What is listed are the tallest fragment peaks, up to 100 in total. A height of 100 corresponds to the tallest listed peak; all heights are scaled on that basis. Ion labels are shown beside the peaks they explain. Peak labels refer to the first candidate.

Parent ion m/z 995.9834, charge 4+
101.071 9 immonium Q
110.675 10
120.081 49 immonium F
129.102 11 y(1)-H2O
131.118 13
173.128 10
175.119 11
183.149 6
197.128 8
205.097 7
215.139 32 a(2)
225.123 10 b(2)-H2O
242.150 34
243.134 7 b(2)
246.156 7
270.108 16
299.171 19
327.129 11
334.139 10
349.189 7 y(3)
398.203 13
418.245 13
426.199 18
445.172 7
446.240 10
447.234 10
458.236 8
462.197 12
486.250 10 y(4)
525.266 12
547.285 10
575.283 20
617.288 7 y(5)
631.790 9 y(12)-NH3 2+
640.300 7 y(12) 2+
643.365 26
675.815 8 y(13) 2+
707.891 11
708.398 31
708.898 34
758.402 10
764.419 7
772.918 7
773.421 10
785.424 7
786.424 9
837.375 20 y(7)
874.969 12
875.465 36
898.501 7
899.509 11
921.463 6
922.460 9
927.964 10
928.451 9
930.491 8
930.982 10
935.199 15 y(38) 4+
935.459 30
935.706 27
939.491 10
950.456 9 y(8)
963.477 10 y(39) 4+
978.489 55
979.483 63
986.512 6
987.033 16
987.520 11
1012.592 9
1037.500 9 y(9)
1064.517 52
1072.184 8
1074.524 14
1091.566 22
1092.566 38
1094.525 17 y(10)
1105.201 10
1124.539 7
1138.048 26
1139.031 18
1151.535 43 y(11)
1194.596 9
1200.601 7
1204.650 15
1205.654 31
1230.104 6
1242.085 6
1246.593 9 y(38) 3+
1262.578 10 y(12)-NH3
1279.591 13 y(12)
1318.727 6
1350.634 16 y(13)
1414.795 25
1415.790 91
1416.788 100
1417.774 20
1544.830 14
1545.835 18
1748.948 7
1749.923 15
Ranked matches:
1. EIPGDGVVSGFGLVDGRPVACAASDFLAQGGSLGYMHAMK with an M+1 precursor 35%
2. another sequence or form 65%

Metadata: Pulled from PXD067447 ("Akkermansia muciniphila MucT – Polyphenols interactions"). The biological material was derived from Akkermansia muciniphila ATCC BAA-835. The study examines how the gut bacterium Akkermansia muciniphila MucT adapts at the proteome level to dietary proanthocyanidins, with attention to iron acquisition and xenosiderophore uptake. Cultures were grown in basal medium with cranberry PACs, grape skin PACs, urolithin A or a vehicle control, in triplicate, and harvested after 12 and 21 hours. The sample: strain: MucT (ATCC BAA-835); material: cells; medium: basal medium; treatment: vehicle control; time: 21 h. Protease used: trypsin. Spectra were acquired by HCD fragmentation; the instrument was Orbitrap Exploris 480.